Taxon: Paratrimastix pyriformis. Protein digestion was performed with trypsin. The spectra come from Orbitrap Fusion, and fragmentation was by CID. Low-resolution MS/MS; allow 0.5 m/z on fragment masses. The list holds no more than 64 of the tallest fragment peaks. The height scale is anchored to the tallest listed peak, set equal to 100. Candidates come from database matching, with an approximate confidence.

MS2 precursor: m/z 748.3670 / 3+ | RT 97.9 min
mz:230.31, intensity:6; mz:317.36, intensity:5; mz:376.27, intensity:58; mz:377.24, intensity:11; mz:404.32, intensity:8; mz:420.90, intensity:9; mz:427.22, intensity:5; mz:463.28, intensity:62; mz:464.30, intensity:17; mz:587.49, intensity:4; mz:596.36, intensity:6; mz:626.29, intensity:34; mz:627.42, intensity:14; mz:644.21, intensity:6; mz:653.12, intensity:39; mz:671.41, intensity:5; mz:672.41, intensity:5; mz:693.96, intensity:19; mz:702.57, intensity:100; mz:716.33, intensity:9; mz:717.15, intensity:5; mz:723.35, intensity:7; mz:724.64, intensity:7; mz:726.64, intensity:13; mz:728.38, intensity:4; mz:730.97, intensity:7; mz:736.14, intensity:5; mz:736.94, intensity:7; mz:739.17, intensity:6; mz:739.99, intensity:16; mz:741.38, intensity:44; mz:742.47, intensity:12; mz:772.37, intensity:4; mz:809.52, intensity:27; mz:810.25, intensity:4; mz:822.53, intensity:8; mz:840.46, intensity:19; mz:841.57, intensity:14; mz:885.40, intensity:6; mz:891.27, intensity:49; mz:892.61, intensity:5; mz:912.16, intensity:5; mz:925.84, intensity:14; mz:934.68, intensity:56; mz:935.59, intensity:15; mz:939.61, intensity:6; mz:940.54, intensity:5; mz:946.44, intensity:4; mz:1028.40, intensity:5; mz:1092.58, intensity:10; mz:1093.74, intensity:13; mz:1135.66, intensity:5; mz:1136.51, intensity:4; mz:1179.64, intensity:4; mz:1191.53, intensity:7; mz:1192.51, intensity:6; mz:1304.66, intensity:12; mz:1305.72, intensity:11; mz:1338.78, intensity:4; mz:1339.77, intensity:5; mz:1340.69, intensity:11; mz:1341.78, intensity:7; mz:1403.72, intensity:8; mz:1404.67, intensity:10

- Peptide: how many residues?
  17 amino acid residues.

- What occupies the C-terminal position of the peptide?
  Lysine, written K.

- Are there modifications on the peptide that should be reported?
  Yes. On the peptide: a TMT 6/10/11-plex tag on K17.

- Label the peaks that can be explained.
  376.27 [y1], 463.28 [y2], 626.29 [y3], 741.38 [y4], 840.46 [y5], 420.90 [y5++], 939.61 [y6], 1028.40 [b9], 1191.53 [b10], 596.36 [b10++], 1304.66 [b11], 653.12 [b11++], 1403.72 [b12], 702.57 [b12++], 809.52 [b14++], 891.27 [b15++], 934.68 [b16++], 723.35 [y4-H2O], 822.53 [y5-H2O], 925.84 [b16-H2O++ or b16-NH3++], 377.24 [y1 isotope], 464.30 [y2 isotope], 627.42 [y3 isotope], 742.47 [y4 isotope], 1192.51 [b10 isotope], 1305.72 [b11 isotope]

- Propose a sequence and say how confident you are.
  YNSGSYNNQYLVVDYSK[TMT6plex] (almost certain)

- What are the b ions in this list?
  b9, b10, b11, b12, b14, b15 and b16.